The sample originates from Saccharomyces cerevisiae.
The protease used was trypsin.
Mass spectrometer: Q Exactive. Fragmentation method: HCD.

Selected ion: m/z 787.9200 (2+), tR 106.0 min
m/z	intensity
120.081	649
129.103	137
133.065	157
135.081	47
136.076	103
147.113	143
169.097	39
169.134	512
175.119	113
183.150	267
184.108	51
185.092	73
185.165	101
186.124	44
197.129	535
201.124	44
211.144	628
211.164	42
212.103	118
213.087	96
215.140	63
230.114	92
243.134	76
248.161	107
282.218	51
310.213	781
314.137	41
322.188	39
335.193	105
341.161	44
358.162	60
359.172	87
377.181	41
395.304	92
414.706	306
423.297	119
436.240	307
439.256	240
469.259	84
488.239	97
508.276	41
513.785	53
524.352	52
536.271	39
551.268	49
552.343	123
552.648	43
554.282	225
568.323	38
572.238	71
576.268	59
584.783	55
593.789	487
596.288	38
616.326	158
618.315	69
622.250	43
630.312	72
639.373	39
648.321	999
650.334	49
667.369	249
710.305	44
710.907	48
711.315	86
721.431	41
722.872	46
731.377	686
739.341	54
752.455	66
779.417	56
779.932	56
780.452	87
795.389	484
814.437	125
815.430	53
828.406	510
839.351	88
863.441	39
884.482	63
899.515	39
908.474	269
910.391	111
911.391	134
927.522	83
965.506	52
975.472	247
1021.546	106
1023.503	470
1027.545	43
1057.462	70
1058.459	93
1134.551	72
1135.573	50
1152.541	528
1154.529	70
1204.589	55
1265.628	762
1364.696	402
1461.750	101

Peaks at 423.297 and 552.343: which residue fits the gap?
The difference is 129.046, which corresponds to glutamate (E), residue mass 129.043.

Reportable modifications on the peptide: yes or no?
No, nothing to report.

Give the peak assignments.
147.11 y1 +K; 248.16 y2 +T; 335.19 y3 +S; 436.24 y4 +T; 551.27 y5 +D; 648.32 y6 +P; 795.39 y7 +F; 908.47 y8 +L; 1023.50 y9 +D; 1152.54 y10 +E; 1265.63 y11 +L; 1364.70 y12 +V; 1461.75 y13 +P; 731.38 y13(2+); 211.14 b2 +IP; 310.21 b3 +V; 423.30 b4 +L; 552.34 b5 +E; 667.37 b6 +D; 780.45 b7 +L; 927.52 b8 +F; 129.10 y1-H2O; 630.31 y6-H2O; 722.87 y13-NH3(2+); 183.15 a2; 282.22 a3; 395.30 a4; 639.37 a6; 752.46 a7; 169.13 int(PV-CO); 185.09 int(PD-CO); 197.13 int(PV); 213.09 int(PD); 215.14 int(LE-CO); 243.13 int(LE); 314.14 int(PDT); 358.16 int(LED); 439.26 int(PVLE); 554.28 int(PVLED); 120.08 imm F

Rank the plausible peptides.
IPVLEDLFPDTSTK [99%]

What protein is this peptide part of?
5'-3' exoribonuclease 1 (XRN1, P22147), residues 1072 to 1085.

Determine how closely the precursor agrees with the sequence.
Calculation gives m/z 787.9192, hence an error of +1.0 ppm.

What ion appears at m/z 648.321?
The ion at m/z 648.321 is y6, corresponding to the last 6 residues (PDTSTK), charge 1+.

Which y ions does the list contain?
y1, y2, y3, y4, y5, y6, y7, y8, y9, y10, y11, y12 and y13.